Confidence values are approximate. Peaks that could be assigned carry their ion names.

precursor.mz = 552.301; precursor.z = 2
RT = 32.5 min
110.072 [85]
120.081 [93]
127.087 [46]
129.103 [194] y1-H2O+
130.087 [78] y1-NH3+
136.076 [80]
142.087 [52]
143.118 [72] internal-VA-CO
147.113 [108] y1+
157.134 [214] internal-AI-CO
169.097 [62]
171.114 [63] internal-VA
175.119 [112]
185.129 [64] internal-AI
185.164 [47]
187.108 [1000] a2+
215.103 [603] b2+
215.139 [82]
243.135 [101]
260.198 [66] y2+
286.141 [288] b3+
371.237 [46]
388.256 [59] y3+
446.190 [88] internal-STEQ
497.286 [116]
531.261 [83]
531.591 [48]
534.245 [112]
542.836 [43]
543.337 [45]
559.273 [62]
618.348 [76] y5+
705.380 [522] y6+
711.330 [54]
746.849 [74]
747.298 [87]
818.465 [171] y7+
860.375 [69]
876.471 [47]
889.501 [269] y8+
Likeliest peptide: DVAISTEQLK
Confidence in the match: 99%
Alternatives: nothing close
Monoisotopic mass: 1102.5870 Da | Backbone bonds with an ion: 7 of 9 | Observed mass: 1102.587 Da

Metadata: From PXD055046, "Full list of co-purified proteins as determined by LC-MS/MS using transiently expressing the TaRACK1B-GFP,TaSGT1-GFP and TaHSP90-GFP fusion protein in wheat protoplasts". This sample is of Triticum aestivum origin. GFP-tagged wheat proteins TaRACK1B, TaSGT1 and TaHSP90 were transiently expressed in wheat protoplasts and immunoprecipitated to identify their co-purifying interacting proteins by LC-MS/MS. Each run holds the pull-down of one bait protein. Recorded for this sample: material: protoplasts; genotype: transient expression of TaSGT1-GFP; treatment: bait TaSGT1-GFP; time: 16 h after transfection; extract: immunoprecipitation eluate. Proteins were digested with trypsin. MS2 fragmentation method: HCD.